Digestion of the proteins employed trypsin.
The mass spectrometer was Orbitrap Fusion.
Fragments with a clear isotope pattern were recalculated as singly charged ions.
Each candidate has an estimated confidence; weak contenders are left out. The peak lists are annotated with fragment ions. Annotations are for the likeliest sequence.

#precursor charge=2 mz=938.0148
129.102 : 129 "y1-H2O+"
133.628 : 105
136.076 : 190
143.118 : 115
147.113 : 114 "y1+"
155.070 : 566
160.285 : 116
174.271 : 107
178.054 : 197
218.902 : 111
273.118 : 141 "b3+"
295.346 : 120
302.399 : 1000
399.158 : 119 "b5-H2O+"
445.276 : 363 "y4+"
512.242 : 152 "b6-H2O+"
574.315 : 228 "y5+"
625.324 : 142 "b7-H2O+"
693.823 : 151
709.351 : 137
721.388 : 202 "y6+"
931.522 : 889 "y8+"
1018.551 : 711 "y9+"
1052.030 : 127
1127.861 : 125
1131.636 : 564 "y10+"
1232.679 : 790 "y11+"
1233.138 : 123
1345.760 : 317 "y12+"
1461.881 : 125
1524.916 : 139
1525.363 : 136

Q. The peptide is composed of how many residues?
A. Residues: 18.

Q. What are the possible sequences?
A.
  TGNSGLLTISPLFEGLQK, probability 99%

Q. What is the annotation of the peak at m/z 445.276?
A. m/z: 445.276 | Ion: y4+ | Description: the last 4 residues (GLQK), charge 1+